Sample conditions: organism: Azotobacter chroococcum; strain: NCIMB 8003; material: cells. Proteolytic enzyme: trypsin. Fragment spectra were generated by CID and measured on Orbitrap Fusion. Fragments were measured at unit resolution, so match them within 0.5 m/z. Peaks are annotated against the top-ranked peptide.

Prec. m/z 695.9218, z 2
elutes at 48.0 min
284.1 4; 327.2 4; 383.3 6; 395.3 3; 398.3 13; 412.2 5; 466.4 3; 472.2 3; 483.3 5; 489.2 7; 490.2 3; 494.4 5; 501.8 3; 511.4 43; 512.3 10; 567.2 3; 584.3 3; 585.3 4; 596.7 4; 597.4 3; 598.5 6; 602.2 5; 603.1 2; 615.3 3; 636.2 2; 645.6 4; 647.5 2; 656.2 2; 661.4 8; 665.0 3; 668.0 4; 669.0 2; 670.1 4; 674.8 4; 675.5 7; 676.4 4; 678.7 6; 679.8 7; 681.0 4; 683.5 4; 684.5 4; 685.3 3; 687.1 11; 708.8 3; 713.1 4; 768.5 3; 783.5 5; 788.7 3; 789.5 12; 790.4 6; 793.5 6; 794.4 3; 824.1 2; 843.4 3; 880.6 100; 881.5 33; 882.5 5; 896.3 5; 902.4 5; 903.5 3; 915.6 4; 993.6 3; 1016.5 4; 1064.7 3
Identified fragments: y6 (598.5), y8 +GQ (783.5), y9 +P (880.6), y10 +L (993.6), y11 +A (1064.7), b3 +VVQ (327.2), b4 +A (398.3), b5 +L (511.4), b8 +PGQ (793.5), b5-NH3 (494.4), b7-H2O (647.5), parent-H2O^2 (687.1), b5 M+1 (512.3), b8 M+1 (794.4), y9 M+1 (881.5)
Rank 1: VVQALPGQPIAAAR [0.70] / VVQALPGQPLAAAR [0.30]
The sequence fits with Ile and with Leu.
Neutral mass: 1389.829 Da